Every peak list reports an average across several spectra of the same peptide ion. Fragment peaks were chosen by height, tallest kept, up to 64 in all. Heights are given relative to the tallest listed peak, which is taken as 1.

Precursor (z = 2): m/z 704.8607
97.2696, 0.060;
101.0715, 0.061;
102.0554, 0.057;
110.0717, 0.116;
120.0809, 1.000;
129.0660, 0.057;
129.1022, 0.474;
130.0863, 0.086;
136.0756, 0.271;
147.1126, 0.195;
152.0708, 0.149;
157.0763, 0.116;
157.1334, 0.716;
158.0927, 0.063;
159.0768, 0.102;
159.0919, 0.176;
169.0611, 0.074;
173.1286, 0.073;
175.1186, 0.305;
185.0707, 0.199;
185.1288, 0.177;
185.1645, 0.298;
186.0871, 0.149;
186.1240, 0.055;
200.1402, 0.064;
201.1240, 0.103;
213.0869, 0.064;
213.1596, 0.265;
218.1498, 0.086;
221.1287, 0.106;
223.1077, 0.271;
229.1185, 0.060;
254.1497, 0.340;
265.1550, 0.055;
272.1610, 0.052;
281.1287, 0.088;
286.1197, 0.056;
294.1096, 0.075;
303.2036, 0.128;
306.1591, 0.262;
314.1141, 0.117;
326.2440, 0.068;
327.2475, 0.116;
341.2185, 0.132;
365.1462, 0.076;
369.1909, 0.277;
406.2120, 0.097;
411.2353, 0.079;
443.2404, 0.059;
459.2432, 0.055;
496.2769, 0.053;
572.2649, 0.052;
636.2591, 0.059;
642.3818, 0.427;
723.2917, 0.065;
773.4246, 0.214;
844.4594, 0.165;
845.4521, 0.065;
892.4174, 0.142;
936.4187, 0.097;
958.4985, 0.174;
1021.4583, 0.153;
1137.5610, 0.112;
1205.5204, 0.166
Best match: ASIY(+15.99)NAMPLEGVK
Probability correct: 99%
Calculated monoisotopic mass: 1407.7068 Da
Matched intensity: 30%
Protein's organism: Escherichia coli
Residues the ladder does not order: A1-S2, P8-E10, G11-V12
Ions assigned:
- y1 +K, 147.11
- y3 +GV, 303.20
- y6 +PLE, 642.38
- y7 +M, 773.42
- y8 +A, 844.46
- y9 +N, 958.50
- y10 +Y(+15.99), 1137.56
- b2 +AS, 159.08
- b3 +I, 272.16
- y1-H2O, 129.10
- y1-NH3, 130.09
- b3-H2O, 254.15
- int Y(+15.99)NA, 365.15
- int PLEGV, 496.28
- imm E, 102.06
- imm Y, 136.08
- y8 iso1, 845.45

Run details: Sample: Escherichia coli. The experiment used HCD for fragmentation.